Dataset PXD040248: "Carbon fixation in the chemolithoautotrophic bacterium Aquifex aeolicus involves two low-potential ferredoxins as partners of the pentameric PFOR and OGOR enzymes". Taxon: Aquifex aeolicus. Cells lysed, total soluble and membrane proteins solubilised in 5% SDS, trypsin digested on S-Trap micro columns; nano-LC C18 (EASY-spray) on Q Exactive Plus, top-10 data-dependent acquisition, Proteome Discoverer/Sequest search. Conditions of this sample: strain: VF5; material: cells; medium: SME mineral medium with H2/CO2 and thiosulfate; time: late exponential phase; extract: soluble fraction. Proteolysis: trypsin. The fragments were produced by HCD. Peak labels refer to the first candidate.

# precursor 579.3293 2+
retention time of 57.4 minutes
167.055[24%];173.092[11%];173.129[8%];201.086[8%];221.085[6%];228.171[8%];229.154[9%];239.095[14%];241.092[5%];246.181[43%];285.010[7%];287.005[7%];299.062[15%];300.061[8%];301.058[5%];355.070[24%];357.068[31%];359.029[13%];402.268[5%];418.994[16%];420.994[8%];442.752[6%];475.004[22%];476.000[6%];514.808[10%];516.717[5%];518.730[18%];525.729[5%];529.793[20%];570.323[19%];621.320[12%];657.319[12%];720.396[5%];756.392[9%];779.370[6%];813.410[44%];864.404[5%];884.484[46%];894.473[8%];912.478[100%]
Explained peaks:
y2 +KV: 246.181
y4 +GV: 402.268
y9²⁺: 514.808
b5: 657.319
b6 +V: 756.392
b7 +G: 813.410
b8 +V: 912.478
y2-H2O: 228.171
y2-NH3: 229.154
b8-H2O: 894.473
a8: 884.484
precursor-H2O²⁺: 570.323
Best hit: ELREEVGVKV
Conf.: high, 99%
Other contenders: n/a
Mods: none | Intensity explained: 49% | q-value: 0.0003 | Protein match: 5-methyltetrahydropteroyltriglutamate--homocysteine methyltransferase (metE, O67606) | Position in protein: 752-761 | Observed mass: 1156.644 Da | Residues whose order the peaks leave open: L2-E5, K9-V10